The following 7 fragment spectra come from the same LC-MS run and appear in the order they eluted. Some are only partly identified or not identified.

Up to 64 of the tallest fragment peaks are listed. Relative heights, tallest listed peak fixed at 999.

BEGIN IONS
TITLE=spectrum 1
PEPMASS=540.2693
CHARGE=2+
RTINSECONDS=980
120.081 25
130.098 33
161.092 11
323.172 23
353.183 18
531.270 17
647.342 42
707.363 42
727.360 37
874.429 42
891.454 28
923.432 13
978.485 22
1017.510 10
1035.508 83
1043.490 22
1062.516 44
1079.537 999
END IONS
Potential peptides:
* TSFGGQNRGR, 0.60
Peak assignments: y8 (891.45), y9 (978.49), y7-NH3 (727.36), y8-NH3 (874.43), a2 (161.09), prec-H2O++ (531.27), prec (1079.54), immonium F (120.08)

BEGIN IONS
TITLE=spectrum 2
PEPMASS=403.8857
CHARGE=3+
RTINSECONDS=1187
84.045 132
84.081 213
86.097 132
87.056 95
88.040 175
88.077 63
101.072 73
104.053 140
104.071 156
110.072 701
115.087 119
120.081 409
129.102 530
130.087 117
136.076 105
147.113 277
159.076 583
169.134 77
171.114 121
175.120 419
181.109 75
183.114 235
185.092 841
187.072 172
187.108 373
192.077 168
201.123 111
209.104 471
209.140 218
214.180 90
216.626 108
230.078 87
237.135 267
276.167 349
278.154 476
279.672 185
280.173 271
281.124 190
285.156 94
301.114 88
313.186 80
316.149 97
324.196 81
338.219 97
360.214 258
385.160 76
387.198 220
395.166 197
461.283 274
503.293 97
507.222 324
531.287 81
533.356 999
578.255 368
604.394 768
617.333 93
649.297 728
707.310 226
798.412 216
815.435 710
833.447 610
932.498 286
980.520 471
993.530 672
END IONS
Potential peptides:
* HVKPVAAGGDMK, 0.99
PTMs: none
Peak assignments: y1 (147.11), y2 (278.15), y5 (507.22), y6 (578.26), y7 (649.30), b2 (237.14), b10 (932.50), y1-H2O (129.10), y1-NH3 (130.09), y6-NH3++ (281.12), y7-H2O++ (316.15), a2 (209.14), int GGD (230.08), int AGGD (301.11), immonium K-NH3 (84.08), immonium D (88.04), immonium M (104.05), immonium H (110.07)

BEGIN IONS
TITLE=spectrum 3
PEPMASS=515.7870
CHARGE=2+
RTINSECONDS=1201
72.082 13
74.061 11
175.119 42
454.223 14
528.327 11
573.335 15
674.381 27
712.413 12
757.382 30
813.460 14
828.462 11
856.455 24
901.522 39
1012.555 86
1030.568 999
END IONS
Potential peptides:
* EATREAVVR, 0.90
PTMs: none
Peak assignments: y1 (175.12), y5 (573.34), y8 (901.52), b7 (757.38), b8 (856.46), y6-NH3 (712.41), y7-NH3 (813.46), a8 (828.46), prec (1030.57), immonium V (72.08), immonium T (74.06)

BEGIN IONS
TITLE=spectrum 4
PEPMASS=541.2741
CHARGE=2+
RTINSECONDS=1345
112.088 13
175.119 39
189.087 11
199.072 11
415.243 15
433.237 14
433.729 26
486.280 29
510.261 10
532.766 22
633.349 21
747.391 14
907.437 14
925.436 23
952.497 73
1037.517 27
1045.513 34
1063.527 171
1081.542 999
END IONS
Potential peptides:
* ESTNFATRR, 0.90
PTMs: none
Peak assignments: y1 (175.12), y7++ (433.24), y8 (952.50), b8 (907.44), y3-NH3 (415.24), y4-NH3 (486.28), y5-NH3 (633.35), y6-NH3 (747.39), b2-H2O (199.07), a2 (189.09), prec-NH3++ (532.77), prec (1081.54), immonium R-NH3 (112.09)

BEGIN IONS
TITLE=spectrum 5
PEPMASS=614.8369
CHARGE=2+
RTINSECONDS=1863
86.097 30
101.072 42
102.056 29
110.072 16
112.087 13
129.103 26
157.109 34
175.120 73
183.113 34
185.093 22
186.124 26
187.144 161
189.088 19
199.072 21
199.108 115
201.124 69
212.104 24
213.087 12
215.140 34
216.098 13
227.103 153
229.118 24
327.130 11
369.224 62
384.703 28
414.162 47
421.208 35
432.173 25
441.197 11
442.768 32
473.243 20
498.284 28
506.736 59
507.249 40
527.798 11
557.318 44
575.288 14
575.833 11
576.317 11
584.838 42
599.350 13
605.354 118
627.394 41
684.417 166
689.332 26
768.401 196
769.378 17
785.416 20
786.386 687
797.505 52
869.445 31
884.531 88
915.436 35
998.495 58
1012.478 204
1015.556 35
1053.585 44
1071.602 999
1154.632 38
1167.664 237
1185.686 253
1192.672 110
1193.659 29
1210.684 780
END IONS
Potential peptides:
* DTQSIGPKVQR, 0.90
PTMs: none
Peak assignments: y1 (175.12), y5 (627.39), y6 (684.42), y7 (797.51), y8 (884.53), y8++ (442.77), y10++ (557.32), b4 (432.17), y1-H2O (157.11), y9-NH3++ (498.28), b2-H2O (199.07), b3-H2O (327.13), b4-H2O (414.16), a2 (189.09), immonium L/I (86.10), immonium Q (101.07), immonium R-NH3 (112.09)

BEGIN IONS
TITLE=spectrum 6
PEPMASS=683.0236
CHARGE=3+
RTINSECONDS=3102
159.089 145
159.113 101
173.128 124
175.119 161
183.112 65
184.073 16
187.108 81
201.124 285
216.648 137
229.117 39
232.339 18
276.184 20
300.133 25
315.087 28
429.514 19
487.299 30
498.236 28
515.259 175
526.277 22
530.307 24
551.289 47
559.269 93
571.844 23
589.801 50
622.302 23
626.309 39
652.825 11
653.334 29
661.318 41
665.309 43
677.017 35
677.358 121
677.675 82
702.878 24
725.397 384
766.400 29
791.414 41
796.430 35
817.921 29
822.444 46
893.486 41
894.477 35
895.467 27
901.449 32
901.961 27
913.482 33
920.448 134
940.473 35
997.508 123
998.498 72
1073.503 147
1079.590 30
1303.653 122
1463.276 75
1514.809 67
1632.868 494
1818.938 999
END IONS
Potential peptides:
* EVWTQRLHGGSAPLPQDR, 0.99
PTMs: none
Peak assignments: y1 (175.12), y4 (515.26), y6 (725.40), y7 (796.43), y9 (940.47), y10 (997.51), y14++ (766.40), y15 (1632.87), y16 (1818.94), b2 (229.12), b7 (913.48), b11++ (626.31), y11-NH3++ (559.27), y16-NH3++ (901.45), b4-H2O (498.24), b7-H2O (895.47), b12-H2O++ (652.83), b14-H2O (1514.81), a2 (201.12), prec-H2O+++ (677.02), prec-NH3+++ (677.36)

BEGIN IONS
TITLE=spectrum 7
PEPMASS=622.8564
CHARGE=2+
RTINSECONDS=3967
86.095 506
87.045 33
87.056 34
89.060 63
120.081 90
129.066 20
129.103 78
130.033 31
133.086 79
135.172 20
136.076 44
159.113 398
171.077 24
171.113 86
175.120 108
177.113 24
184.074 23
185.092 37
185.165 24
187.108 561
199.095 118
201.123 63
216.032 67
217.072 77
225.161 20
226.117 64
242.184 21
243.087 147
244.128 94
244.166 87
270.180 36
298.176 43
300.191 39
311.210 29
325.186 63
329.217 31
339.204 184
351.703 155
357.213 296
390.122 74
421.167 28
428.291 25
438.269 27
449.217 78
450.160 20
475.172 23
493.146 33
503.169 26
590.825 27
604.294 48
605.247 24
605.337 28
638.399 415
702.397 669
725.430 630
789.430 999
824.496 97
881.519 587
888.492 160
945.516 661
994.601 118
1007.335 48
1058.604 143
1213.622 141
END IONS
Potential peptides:
* SVIGVSPAVM(+15.99)IR, 0.99
PTMs: oxidation on M10
Peak assignments: y1 (175.12), y6 (702.40), y6++ (351.70), y7 (789.43), y8 (888.49), y9 (945.52), y10 (1058.60), b2 (187.11), b3 (300.19), b4 (357.21), y6-CH4SO (638.40), y7-CH4SO (725.43), y8-CH4SO (824.50), y9-CH4SO (881.52), y10-CH4SO (994.60), b4-H2O (339.20), b5-H2O (438.27), a2 (159.11), a4 (329.22), int IG (171.11), int SP (185.09), int GVS-H2O (226.12), int GVS (244.13), int VIG (270.18), immonium L/I (86.10)

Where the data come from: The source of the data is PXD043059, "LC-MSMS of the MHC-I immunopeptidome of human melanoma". Sample from Homo sapiens. Experimental condition: extract: MHC class I immunoprecipitated peptides. Take into account that no protease digestion was applied to these peptides. Measurements were performed with orbitrap as the instrument.